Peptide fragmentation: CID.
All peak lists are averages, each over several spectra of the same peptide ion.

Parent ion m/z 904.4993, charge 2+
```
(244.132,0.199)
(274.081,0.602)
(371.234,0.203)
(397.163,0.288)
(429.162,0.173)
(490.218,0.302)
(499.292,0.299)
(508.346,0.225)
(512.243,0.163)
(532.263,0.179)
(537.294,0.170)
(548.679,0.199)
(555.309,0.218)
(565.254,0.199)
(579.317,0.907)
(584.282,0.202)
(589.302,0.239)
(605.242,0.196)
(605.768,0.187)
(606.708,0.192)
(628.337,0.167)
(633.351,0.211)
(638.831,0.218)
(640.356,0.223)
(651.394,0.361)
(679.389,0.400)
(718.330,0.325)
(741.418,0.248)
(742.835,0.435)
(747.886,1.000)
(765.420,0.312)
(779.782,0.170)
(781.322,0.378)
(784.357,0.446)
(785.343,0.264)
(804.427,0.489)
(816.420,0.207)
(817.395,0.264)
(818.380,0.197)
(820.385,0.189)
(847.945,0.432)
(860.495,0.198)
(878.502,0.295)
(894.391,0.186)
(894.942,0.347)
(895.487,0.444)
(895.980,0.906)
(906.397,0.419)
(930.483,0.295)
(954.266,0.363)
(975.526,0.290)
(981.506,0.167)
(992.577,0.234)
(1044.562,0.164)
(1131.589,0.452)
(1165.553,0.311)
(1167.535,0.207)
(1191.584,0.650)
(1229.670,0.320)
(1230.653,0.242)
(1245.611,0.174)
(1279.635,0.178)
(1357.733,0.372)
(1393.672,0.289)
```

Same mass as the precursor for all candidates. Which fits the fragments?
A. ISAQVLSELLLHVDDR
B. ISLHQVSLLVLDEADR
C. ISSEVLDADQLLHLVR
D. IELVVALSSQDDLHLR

B, that is, ISLHQVSLLVLDEADR. Matched b and y ions by option: 4 for A, 13 for B, 2 for C and 1 for D.

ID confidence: 99%
Matched peaks: 490.218 = y4, 605.242 = y5 +D, 718.330 = y6 +L, 817.395 = y7 +V, 930.483 = y8 +L, 1229.670 = y11 +VSL, 1357.733 = y12 +Q, 747.886 = y13^2+ +H, 804.427 = y14^2+ +L, 847.945 = y15^2+ +S, 579.317 = b5, 765.420 = b7 +VS, 878.502 = b8 +L, 860.495 = b8-18, 895.487 = precursor-18^2+, 895.980 = precursor-17^2+, 1230.653 = y11 iso1